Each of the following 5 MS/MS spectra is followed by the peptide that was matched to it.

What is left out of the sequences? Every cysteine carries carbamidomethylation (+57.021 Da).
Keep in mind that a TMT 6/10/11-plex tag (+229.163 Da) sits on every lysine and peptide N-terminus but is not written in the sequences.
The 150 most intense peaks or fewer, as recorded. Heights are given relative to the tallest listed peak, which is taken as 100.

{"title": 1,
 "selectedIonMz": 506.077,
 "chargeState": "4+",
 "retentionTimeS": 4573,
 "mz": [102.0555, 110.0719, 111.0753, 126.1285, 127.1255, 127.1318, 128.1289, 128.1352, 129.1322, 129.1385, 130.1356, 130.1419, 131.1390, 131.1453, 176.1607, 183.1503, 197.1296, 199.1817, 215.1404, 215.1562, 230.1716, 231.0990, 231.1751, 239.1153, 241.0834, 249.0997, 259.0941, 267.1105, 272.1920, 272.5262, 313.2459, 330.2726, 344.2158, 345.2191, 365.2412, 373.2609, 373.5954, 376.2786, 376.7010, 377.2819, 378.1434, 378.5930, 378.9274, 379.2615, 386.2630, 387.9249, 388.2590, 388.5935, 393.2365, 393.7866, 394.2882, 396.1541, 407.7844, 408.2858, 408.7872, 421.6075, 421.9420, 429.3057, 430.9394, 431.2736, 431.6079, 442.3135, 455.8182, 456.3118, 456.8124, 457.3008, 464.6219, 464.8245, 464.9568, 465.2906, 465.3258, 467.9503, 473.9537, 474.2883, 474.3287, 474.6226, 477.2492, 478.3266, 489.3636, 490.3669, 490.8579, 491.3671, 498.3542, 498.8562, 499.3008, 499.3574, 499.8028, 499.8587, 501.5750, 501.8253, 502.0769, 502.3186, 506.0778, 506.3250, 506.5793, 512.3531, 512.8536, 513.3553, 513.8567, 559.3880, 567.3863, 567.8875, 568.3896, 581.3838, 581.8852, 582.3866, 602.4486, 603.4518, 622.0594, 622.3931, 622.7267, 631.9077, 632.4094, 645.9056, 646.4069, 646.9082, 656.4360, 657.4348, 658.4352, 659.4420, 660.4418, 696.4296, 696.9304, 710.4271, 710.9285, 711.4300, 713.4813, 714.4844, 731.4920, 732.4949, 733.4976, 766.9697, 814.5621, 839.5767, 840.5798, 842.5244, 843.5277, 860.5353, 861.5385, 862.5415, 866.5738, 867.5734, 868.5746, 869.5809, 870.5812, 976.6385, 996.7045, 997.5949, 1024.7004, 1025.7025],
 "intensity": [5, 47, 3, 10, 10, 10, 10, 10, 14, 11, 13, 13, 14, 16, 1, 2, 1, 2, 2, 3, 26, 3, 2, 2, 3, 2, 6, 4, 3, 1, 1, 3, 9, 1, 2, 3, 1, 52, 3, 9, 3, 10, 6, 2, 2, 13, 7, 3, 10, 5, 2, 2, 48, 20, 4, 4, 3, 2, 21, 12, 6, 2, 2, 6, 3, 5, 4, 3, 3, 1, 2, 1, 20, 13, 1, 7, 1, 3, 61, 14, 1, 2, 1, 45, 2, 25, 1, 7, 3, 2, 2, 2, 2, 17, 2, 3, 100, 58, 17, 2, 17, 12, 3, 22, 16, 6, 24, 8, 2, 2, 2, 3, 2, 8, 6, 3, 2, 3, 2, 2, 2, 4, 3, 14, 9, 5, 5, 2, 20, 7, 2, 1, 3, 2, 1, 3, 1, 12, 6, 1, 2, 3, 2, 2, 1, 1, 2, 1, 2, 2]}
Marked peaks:
102.06,Imm-E
110.07,Imm-H
111.08,Imm-H+i
126.13,reporter
127.13,reporter
127.13,reporter
128.13,reporter
128.14,reporter
129.13,reporter
129.14,reporter
130.14,reporter
130.14,reporter
131.14,reporter
131.15,reporter
230.17,cleaved tag
231.10,int. EE-28
231.18,cleaved tag+i
239.12,int. HE-28
241.08,int. EE-18
249.10,int. HE-18
259.09,int. EE
267.11,int. HE
344.22,b1
345.22,b1+i
376.28,y1
377.28,y1+i
378.14,int. HEE-18
387.92,b6^3
388.26,b6^3+i
388.59,b6^3+2i
396.15,int. HEE
407.78,b3^2
408.29,b3^2+i
408.79,b3^2+2i
429.31,a2
430.94,b7^3
431.27,b7^3+i
431.61,b7^3+2i
456.31,b4^2
456.81,b4^2+i
457.30,b2
473.95,b8^3
474.29,b8^3+i
474.62,b8^3+2i
477.25,int. PLHE
489.36,y2
490.37,y2+i
491.37,y2+2i
499.30,y6^2
499.80,y6^2+i
501.58,precursor-18^4
501.83,precursor-17^4
502.08,precursor-17^4+i
506.08,precursor^4
512.85,b5^2
513.36,b5^2+i
513.86,b5^2+2i
581.38,b6^2
581.89,b6^2+i
582.39,b6^2+2i
602.45,y3
603.45,y3+i
645.91,b7^2
646.41,b7^2+i
646.91,b7^2+2i
710.43,b8^2
710.93,b8^2+i
711.43,b8^2+2i
713.48,y4-18
714.48,y4-18+i
731.49,y4
732.49,y4+i
733.50,y4+2i
766.97,b9^2
814.56,b3
842.52,y5-18
843.53,y5-18+i
860.54,y5
861.54,y5+i
862.54,y5+2i
996.70,a5
997.59,y6
1024.70,b5
1025.70,b5+i
Proposed peptide: NIKPLHEEIIK
Est. probability: 99%
PTMs: only the fixed ones | Elemental formula: C85[13C]12H164N19[15N]3O23 | Matched intensity: 78%

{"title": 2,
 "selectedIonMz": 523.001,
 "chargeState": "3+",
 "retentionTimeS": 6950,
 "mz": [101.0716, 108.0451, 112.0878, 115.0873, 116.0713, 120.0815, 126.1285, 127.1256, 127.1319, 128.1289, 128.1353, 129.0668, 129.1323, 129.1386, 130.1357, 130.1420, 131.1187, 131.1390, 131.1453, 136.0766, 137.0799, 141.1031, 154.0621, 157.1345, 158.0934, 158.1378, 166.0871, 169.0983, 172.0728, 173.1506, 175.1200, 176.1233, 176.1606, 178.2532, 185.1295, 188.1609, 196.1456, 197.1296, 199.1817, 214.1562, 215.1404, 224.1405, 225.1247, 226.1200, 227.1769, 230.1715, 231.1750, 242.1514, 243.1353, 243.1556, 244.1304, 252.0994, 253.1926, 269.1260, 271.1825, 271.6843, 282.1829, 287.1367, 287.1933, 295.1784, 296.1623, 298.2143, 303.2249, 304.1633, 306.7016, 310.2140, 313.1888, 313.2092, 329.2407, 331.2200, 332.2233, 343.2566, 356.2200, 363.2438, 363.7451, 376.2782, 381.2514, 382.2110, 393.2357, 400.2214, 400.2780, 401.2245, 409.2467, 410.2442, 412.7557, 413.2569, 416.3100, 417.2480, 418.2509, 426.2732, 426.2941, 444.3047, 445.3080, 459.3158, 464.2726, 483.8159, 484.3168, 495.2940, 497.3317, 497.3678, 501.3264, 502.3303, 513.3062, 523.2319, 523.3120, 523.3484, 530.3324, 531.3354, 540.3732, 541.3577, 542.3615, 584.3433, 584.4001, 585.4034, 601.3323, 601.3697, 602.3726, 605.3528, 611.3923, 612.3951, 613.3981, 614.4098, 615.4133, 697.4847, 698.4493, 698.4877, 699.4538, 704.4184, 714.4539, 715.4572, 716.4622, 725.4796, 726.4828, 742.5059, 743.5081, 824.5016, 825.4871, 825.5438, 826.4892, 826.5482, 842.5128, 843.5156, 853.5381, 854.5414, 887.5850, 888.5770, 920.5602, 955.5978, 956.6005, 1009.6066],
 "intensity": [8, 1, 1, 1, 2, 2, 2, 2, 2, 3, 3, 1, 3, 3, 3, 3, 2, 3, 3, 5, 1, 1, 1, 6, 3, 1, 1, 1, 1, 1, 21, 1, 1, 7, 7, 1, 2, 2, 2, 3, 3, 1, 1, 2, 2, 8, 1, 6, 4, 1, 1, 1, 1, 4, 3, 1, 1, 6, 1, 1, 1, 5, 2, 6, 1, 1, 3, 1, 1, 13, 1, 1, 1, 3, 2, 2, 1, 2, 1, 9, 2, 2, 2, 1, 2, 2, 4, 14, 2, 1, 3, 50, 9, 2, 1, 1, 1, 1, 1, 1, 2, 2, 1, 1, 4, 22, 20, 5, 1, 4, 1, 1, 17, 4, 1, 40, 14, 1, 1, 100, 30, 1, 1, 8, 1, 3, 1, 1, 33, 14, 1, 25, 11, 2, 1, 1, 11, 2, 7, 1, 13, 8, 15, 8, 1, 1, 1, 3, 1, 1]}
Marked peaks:
101.07,Imm-Q
112.09,Imm-R-17
126.13,reporter
127.13,reporter
127.13,reporter
128.13,reporter
128.14,reporter
129.13,reporter
129.14,reporter
130.14,reporter
130.14,reporter
131.14,reporter
131.15,reporter
141.10,int. PA-28
157.13,int. AL-28
158.09,y1-17
158.14,int. AL-28+i
169.10,int. PA
175.12,y1
176.12,y1+i
185.13,int. AL
199.18,int. IL-28
214.16,int. LQ-28
215.14,int. LE-28
225.12,int. LE-18
227.18,int. IL
230.17,cleaved tag
231.18,cleaved tag+i
242.15,int. LQ
243.14,int. LE
243.16,int. LQ+i
282.18,int. LPA
287.14,y2-17
298.21,int. LAI
303.22,a1
304.16,y2
313.19,int. ALQ
331.22,b1
332.22,b1+i
356.22,int. ILE
400.22,y3-17
401.22,y3-17+i
410.24,int. PALQ
412.76,y7-18^2
413.26,y7-18^2+i
416.31,a2
417.25,y3
418.25,y3+i
426.27,int. ALQL
426.29,b2-18
444.30,b2
445.31,b2+i
513.31,y4-17
530.33,y4
531.34,y4+i
541.36,b3
542.36,b3+i
584.34,y5-17
584.40,a4
585.40,a4+i
601.37,y5
602.37,y5+i
612.40,b4
613.40,b4+i
697.48,a5
698.49,a5+i
714.45,y6
715.46,y6+i
716.46,y6+2i
725.48,b5
726.48,b5+i
824.50,y7-18
825.49,y7-17
825.54,a6
826.49,y7-17+i
826.55,a6+i
842.51,y7
843.52,y7+i
853.54,b6
854.54,b6+i
955.60,y8
956.60,y8+i
1009.61,y9-17
Proposed peptide: TLPALQLAILER
Est. probability: 99%
PTMs: only the fixed ones | Elemental formula: C69[13C]4H128N17[15N]O19 | Matched intensity: 85%

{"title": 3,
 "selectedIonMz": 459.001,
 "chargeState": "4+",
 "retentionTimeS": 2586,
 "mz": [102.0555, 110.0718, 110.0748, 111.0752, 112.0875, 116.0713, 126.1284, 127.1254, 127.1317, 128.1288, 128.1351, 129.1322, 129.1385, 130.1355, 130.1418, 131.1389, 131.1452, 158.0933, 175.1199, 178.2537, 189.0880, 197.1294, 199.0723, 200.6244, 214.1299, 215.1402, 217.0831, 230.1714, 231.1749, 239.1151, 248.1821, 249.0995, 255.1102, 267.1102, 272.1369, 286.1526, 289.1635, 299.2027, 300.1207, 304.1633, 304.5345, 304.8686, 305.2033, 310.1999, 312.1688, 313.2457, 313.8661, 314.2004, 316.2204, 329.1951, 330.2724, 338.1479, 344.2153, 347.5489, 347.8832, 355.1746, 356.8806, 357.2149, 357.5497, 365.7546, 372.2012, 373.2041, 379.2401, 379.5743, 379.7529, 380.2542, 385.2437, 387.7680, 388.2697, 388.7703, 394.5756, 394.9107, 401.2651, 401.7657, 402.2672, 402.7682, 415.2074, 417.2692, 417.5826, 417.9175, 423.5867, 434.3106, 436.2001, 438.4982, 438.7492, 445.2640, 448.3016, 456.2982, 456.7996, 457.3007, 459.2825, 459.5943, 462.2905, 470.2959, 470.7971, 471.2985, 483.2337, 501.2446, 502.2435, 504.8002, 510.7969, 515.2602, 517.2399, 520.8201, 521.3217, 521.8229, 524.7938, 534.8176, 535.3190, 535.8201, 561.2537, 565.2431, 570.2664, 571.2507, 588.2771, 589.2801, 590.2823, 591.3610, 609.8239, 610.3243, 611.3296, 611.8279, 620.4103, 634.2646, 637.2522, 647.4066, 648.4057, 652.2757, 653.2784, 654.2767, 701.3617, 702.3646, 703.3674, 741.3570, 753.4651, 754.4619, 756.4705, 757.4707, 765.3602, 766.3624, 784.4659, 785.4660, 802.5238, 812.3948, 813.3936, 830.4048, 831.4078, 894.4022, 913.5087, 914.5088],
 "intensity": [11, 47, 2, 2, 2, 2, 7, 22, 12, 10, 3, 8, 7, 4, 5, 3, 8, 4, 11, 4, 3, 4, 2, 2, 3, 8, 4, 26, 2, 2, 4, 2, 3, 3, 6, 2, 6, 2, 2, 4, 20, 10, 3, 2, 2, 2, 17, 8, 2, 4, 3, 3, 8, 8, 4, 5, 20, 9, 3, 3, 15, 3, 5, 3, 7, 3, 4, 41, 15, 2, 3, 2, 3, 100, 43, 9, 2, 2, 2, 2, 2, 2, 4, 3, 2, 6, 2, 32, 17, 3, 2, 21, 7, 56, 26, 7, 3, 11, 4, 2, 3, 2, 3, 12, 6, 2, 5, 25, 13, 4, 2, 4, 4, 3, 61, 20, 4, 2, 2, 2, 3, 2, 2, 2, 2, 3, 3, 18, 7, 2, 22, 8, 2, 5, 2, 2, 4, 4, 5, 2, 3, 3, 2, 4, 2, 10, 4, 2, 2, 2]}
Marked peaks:
102.06,Imm-E
110.07,Imm-H
111.08,Imm-H+i
112.09,Imm-R-17
126.13,reporter
127.13,reporter
127.13,reporter
128.13,reporter
128.14,reporter
129.13,reporter
129.14,reporter
130.14,reporter
130.14,reporter
131.14,reporter
131.15,reporter
158.09,y1-17
175.12,y1
189.09,int. SE-28
199.07,int. SE-18
217.08,int. SE
230.17,cleaved tag
231.17,cleaved tag+i
239.12,int. HE-28
249.10,int. HE-18
267.11,int. HE
272.14,y2-17
289.16,y2
313.87,b4^3
314.20,b4^3+i
316.22,a1
344.22,b1
356.88,b5^3
357.21,b5^3+i
357.55,b5^3+2i
372.20,y3-64
373.20,y3-64+i
394.58,b6^3
394.91,b6^3+i
401.77,b3^2
402.27,b3^2+i
402.77,b3^2+2i
417.27,a2
423.59,b7^3
436.20,y3
445.26,b2
470.30,b4^2
470.80,b4^2+i
471.30,b4^2+2i
501.24,y4-64
502.24,y4-64+i
534.82,b5^2
535.32,b5^2+i
535.82,b5^2+2i
565.24,y4
588.28,y5-64
589.28,y5-64+i
590.28,y5-64+2i
591.36,b6^2
634.26,y5-18
652.28,y5
653.28,y5+i
654.28,y5+2i
701.36,y6-64
702.36,y6-64+i
703.37,y6-64+2i
765.36,y6
766.36,y6+i
802.52,b3
830.40,y7-64
831.41,y7-64+i
894.40,y7
Proposed peptide: NTKHEISEM(ox)NR
Est. probability: 99%
PTMs: oxidation on M9 | Elemental formula: C70[13C]8H131N21[15N]2O25S | Matched intensity: 67%

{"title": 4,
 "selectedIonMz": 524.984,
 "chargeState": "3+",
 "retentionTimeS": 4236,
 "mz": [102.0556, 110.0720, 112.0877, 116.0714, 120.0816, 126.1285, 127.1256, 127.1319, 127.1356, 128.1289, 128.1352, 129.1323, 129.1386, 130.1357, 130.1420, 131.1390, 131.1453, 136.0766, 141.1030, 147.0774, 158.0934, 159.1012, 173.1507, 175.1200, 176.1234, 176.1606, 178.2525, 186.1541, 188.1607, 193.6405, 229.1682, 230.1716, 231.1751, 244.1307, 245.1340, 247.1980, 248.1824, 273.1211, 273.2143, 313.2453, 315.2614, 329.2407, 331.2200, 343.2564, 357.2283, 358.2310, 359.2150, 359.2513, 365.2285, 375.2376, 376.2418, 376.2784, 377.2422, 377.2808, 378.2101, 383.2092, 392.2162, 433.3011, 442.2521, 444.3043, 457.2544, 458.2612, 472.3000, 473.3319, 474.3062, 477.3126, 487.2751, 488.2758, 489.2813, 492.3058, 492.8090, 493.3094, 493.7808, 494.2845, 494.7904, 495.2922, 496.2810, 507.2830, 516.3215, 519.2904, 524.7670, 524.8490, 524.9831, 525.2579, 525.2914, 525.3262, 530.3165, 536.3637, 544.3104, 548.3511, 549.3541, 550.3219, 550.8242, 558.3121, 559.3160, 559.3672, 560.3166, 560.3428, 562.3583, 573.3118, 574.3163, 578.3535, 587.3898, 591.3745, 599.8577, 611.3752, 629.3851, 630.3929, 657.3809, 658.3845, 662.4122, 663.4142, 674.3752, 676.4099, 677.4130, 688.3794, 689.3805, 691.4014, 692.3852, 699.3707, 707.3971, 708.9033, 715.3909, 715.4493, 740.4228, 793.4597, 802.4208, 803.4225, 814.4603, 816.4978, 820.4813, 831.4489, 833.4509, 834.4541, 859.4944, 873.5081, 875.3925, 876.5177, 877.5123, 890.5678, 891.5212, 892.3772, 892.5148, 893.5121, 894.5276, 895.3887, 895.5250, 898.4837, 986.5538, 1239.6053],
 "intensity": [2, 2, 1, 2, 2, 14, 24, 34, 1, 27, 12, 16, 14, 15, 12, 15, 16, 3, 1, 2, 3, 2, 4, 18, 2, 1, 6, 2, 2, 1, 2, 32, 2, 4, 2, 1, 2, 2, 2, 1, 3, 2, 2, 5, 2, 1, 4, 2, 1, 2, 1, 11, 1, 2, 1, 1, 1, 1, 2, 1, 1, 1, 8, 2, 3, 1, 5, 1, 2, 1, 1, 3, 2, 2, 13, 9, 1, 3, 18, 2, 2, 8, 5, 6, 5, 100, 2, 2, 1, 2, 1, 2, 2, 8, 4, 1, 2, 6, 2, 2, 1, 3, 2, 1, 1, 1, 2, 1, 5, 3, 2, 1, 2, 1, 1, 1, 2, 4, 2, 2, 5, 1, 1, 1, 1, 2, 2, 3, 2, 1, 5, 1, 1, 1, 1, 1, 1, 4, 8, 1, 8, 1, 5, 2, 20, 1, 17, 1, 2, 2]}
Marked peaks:
102.06,Imm-E
112.09,Imm-R-17
126.13,reporter
127.13,reporter
127.13,reporter
127.14,reporter
128.13,reporter
128.14,reporter
129.13,reporter
129.14,reporter
130.14,reporter
130.14,reporter
131.14,reporter
131.15,reporter
158.09,y1-17
175.12,y1
176.12,y1+i
193.64,b1^2
230.17,cleaved tag
231.18,cleaved tag+i
357.23,y3-18
375.24,y3
458.26,b6^2
474.31,y4
493.78,b7^2
494.28,b7^2+i
524.98,precursor^3
550.32,b8^2
587.39,y5
599.86,b9^2
611.38,b3-17
691.40,b11-17^2
715.45,y7
740.42,b4-17
816.50,y8
898.48,b6-17
986.55,b7
Proposed peptide: RLEETGAIVISR
Est. probability: 90%
PTMs: only the fixed ones | Elemental formula: C65[13C]4H122N19[15N]O21 | Matched intensity: 40%
Probably co-isolated: EQAVINQANSLR (3+, m/z 524.63): b2 487.28, y4 489.28, b3 558.31, y5 560.32, b4 657.38, y6 688.38, y7 802.42

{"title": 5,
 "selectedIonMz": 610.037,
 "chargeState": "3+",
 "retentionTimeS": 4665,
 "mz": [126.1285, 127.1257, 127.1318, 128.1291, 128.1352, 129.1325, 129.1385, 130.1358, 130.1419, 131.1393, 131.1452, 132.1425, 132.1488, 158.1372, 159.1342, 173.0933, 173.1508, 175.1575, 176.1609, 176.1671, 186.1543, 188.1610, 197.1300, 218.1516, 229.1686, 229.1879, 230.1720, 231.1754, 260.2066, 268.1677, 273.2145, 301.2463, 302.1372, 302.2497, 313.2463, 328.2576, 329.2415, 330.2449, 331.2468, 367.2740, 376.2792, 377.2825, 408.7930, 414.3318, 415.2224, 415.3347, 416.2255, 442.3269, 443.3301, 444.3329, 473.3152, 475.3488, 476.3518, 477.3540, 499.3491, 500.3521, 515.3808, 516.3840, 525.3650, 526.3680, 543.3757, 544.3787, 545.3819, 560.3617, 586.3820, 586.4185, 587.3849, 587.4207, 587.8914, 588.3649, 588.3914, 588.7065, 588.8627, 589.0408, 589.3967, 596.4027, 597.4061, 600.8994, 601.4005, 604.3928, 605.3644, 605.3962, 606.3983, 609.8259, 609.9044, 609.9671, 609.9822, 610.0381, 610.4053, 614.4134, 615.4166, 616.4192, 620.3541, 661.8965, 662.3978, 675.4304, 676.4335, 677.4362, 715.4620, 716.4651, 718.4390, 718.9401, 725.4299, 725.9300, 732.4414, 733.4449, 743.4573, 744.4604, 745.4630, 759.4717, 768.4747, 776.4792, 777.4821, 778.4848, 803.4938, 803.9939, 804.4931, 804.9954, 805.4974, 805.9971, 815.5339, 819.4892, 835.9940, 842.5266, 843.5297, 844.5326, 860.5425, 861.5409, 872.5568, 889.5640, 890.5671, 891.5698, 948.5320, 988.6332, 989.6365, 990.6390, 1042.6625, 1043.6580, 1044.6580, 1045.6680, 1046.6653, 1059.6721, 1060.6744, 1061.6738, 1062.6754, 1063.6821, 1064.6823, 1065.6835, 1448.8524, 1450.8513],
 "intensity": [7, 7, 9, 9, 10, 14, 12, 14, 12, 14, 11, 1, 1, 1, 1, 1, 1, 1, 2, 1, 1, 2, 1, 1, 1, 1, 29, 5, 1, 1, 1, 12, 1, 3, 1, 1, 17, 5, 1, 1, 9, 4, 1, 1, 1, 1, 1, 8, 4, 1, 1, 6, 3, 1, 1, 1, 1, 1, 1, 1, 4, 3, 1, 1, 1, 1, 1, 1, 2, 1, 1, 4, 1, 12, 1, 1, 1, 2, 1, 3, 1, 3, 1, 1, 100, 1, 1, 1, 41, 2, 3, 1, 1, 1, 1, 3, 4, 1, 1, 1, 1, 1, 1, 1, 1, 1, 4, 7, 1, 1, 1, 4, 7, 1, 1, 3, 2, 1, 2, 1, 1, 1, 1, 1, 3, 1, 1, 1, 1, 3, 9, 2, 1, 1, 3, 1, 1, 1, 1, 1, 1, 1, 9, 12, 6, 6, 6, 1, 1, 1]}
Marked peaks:
126.13,reporter
127.13,reporter
127.13,reporter
128.13,reporter
128.14,reporter
129.13,reporter
129.14,reporter
130.14,reporter
130.14,reporter
131.14,reporter
131.15,reporter
132.14,reporter+i
132.15,reporter+i
230.17,cleaved tag
231.18,cleaved tag+i
301.25,a1
302.25,a1+i
329.24,b1
330.24,b1+i
331.25,b1+2i
367.27,y2^2
376.28,y1
377.28,y1+i
414.33,a2
415.33,a2+i
442.33,b2
443.33,b2+i
444.33,b2+2i
588.36,y6-64^2
588.71,precursor-64^3
588.86,y6-64^2+i
589.40,b3
610.04,precursor^3
620.35,y6^2
819.49,b5
948.53,b6
Proposed peptide: VIFTEEM(ox)KK
Est. probability: 95%
PTMs: oxidation on M7 | Elemental formula: C75[13C]12H145N14[15N]3O22S | Matched intensity: 41%
Probably co-isolated: VLTAEVK (2+, m/z 609.40): y2 475.35, b3 543.38, y3 604.39, b4 614.41, y4 675.43, b5 743.46, y5 776.48, b6 842.53, y6 889.56

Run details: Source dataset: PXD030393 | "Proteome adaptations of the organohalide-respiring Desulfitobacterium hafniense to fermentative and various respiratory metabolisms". Sample: Desulfitobacterium hafniense DCB-2. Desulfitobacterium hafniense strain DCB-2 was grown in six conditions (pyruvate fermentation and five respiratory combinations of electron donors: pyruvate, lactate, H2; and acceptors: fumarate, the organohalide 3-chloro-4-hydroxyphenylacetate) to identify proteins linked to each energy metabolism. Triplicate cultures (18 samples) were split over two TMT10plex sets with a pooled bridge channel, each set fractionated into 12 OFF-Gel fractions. Enzyme used for proteolysis: trypsin. Spectra were acquired by HCD fragmentation; the instrument was Orbitrap Fusion Lumos.